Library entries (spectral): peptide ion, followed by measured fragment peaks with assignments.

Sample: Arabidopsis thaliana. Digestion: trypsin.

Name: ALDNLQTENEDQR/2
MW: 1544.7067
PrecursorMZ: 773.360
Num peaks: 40
157.133 22 a(2)
175.118 15 y(1)
185.126 23 b(2)
204.086 10
225.196 4
230.077 15 internal DN
232.139 4
242.149 7 internal LQ
288.203 5
300.154 9 b(3)
303.176 47 y(2)
331.234 7
343.160 18 internal LDN
369.175 9
397.169 13 b(4)-NH3
414.195 15 b(4)
418.204 4 y(3)
443.247 18
462.253 5
482.257 11
499.286 5 a(5)
501.241 5
510.254 5 b(5)-NH3
527.280 20 b(5)
533.290 4
547.245 8 y(4)
556.332 5
561.321 9
661.284 28 y(5)
790.329 30 y(6)
799.392 7
891.377 100 y(7)
984.380 5
1001.427 17 y(8)-H2O
1002.411 36 y(8)-NH3
1012.498 16
1019.434 93 y(8)
1132.524 26 y(9)
1141.531 14
1361.586 28 y(11)
Probability: 99%

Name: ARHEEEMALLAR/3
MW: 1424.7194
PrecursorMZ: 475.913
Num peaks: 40
157.134 14 internal AL-CO
158.092 5 y(1)-NH3
169.097 5
175.118 34 y(1)
183.128 5
185.127 8 internal AL
211.118 12 b(2)-NH3
228.145 17 b(2)
229.128 8 y(2)-NH3
233.629 12
241.080 5
246.155 19 y(2)
247.627 13 b(4)++
298.151 8
312.148 34 b(5)++
327.695 12
342.212 11 y(3)-NH3
359.239 47 y(3)
362.672 14
365.201 25 b(3)
376.668 60 b(6)++
442.187 5 b(7)++
442.691 10
472.322 67 y(4)
486.287 19
494.248 13 b(4)
543.360 100 y(5)
571.356 7
595.293 6 a(5)
623.288 22 b(5)
654.381 31
674.401 38 y(6)
685.393 5
724.330 23 a(6)
752.329 75 b(6)
803.446 10 y(7)
856.368 5
883.371 13 b(7)
926.413 4 a(8)
954.411 11 b(8)
Probability: 99%